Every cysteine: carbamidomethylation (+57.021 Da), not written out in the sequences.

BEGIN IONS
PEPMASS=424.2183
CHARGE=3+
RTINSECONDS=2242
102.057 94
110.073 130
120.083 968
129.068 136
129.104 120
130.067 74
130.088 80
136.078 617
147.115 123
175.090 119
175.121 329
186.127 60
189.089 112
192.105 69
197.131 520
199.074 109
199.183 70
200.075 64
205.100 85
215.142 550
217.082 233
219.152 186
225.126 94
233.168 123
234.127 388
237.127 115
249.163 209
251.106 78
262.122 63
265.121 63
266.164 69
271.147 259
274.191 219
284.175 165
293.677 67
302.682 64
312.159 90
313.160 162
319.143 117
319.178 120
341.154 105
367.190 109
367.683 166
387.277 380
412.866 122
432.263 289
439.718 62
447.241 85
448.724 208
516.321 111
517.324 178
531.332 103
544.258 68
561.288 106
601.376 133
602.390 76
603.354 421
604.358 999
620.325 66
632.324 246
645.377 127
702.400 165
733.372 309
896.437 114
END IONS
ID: NFLYTANYHK (firm, 99%)
Precursor error: +14.8 ppm | Intensity explained: 33% | Residues the ladder does not order: N1-F2
Explained peaks: {"120.083": "F immonium", "136.078": "Y immonium", "234.127": "a2", "733.372": "y6", "632.324": "y5", "448.724": "y7++", "284.175": "y2", "110.073": "H immonium", "147.115": "y1", "129.104": "y1-H2O", "896.437": "y7", "367.190": "y6++", "561.288": "y4", "447.241": "y3", "130.088": "y1-NH3", "266.164": "y2-H2O", "544.258": "y4-NH3", "262.122": "b2", "439.718": "y7-H2O++"}

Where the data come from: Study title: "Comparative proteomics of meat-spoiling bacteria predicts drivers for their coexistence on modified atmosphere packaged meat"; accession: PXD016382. Sample conditions: material: bacterial cells; medium: meat simulation medium; time: exponential growth phase. Proteins were digested with trypsin. Run on Q Exactive HF-X, fragmented with HCD.